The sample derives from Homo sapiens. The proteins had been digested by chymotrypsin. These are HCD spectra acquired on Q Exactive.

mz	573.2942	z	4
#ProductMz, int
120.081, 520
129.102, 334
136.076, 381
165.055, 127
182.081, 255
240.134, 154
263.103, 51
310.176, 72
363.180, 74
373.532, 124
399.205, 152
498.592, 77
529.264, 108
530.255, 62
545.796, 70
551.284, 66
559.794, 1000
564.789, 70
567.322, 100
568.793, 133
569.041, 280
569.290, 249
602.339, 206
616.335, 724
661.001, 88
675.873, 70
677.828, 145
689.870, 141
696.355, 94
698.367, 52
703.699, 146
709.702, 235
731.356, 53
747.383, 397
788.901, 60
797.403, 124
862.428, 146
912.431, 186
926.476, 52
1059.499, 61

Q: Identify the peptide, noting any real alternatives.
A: RKPRHQEGEIFDTEKEKY
Chance of being right: 99%

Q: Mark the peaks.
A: 120.081 is immonium F, 136.076 is immonium Y, 182.081 is y1, 263.103 is int FD, 310.176 is y2, 373.532 is b9^3, 399.205 is y6^2, 498.592 is b12^3, 530.255 is y8^2, 551.284 is b9-17^2, 559.794 is b9^2, 568.793 is precursor-18^4, 569.041 is precursor-17^4, 569.290 is precursor-17^4+i, 616.335 is b10^2, 661.001 is b16^3, 689.870 is b11^2, 696.355 is y5, 703.699 is b17^3, 747.383 is b12^2, 788.901 is b13-18^2, 797.403 is y6, 862.428 is b14^2, 912.431 is y7, 926.476 is b15^2, 1059.499 is y8

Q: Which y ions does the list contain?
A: y1, y2, y5, y6, y7 and y8.

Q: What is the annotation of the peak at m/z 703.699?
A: m/z 703.699 is b17^3: the first 17 residues (RKPRHQEGEIFDTEKEK), charge 3+.

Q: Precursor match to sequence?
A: Error in ppm: -1.1 (calculated m/z 573.2948).

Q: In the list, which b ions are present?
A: b9, b10, b11, b12, b14, b15, b16 and b17.